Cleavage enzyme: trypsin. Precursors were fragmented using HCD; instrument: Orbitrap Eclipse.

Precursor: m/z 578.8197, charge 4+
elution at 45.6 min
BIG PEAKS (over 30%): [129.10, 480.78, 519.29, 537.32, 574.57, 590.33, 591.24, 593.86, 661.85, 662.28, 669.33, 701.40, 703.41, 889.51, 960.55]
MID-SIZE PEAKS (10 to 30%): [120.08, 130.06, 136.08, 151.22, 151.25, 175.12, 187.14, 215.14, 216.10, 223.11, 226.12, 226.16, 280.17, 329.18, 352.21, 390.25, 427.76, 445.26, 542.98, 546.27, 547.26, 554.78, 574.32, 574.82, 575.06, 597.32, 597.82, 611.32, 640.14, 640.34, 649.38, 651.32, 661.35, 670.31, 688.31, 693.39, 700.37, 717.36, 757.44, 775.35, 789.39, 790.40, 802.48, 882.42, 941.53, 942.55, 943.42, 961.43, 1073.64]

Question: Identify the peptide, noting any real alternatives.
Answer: QDVKSAGPQSQLLASVIAEKSR 0.99

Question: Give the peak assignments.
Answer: y1+ at 175.12, a2+ at 216.10, internal PQ at 226.12, internal SQL at 329.18, y6++ at 352.21, y3+ at 390.25, y8++ at 445.26, y9++ at 480.78, y4+ at 519.29, y10++ at 537.32, y15+++ at 542.98, b11-H2O++ at 554.78, precursor-H2O++++ at 574.32, precursor-NH3++++ at 574.57, precursor-NH3++++ iso1 at 574.82, y5+ at 590.33, y11++ at 593.86, b6-H2O+ at 611.32, y12-NH3++ at 649.38, b7-NH3+ at 669.33, y13++ at 701.40, y6+ at 703.41, y7+ at 802.48, y8+ at 889.51, y9-H2O+ at 942.55, y9+ at 960.55, y10+ at 1073.64

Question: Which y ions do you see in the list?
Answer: y1, y3, y4, y5, y6, y7, y8, y9, y10, y11, y13 and y15.